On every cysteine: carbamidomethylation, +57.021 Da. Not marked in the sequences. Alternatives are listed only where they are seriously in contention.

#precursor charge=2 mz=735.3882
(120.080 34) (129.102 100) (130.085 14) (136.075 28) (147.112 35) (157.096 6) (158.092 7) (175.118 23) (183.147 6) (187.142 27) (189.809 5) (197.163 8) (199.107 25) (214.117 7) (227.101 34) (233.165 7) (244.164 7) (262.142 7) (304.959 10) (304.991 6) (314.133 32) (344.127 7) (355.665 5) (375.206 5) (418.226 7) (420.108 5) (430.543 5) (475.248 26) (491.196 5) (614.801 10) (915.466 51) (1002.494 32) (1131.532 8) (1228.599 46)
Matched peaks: 175.12 y1; 915.47 y7; 1002.49 y8; 1131.53 y9; 1228.60 y10; 614.80 y10++; 158.09 y1-NH3; 314.13 int(PES)
Possible sequences:
  KLPESPLEIQCR [90%]
Mass error: -6.1 ppm; Bond coverage: 5 of 11; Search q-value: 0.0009; Protein match: Asparagine synthetase domain-containing protein 1 (Asnsd1, Q8BFS9); Species: Mus musculus; Precursor neutral mass: 1468.762 Da; Stretches of unproven order: K1-L2, P6-C11

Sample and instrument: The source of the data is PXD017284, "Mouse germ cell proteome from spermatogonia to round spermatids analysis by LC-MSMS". Taxonomy: Mus musculus. The sample was digested using trypsin. Instrument = Q Exactive HF; fragmentation = HCD.